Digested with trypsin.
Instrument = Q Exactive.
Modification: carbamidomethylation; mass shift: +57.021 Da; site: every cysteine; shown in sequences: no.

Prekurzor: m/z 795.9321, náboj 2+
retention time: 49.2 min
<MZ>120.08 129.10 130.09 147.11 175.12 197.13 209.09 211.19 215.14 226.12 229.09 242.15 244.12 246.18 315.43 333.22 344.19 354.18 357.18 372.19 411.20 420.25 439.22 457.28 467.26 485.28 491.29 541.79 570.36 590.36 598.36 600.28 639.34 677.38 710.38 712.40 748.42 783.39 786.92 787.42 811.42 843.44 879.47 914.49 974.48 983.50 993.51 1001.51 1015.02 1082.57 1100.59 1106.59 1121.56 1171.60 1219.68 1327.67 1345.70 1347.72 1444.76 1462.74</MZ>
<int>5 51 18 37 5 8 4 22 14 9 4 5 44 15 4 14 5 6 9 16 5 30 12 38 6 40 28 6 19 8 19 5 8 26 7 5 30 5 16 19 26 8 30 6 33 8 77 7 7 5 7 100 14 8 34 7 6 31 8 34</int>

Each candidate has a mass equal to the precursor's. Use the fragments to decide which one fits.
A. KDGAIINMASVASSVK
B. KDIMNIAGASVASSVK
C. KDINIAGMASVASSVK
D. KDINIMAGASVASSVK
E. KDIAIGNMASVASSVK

A
Matched b and y ions stand at 25 for A, 17 for B, 19 for C, 17 for D and 21 for E.

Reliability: confident, 99%
Fragment matches: {"1106.59": "y11", "993.51": "y10", "129.10": "y1-H2O", "485.28": "b5", "457.28": "a5", "147.11": "y1", "1462.74": "y15", "1219.68": "y12", "1347.72": "y14", "748.42": "y8", "879.47": "y9", "420.25": "y4", "491.29": "y5", "677.38": "y7", "570.36": "a6", "787.42": "p-NH3 2+", "598.36": "b6", "130.09": "y1-NH3", "372.19": "b4", "786.92": "p-H2O 2+", "246.18": "y2", "333.22": "y3", "226.12": "b2-H2O", "843.44": "b8", "590.36": "y6", "1171.60": "b12", "1444.76": "b15", "983.50": "b10-H2O", "1100.59": "b11", "1327.67": "b14-H2O", "1001.51": "b10", "914.49": "b9", "1345.70": "b14", "541.79": "b11-H2O 2+", "354.18": "b4-H2O", "467.26": "b5-H2O", "344.19": "a4", "1082.57": "b11-H2O", "712.40": "b7"}
Probable second peptide in the scan: EINNFYTATVYEK [z=2] - b3 357.18, y5 639.34, y6 710.38, y7 811.42, y8 974.48, y9 1121.56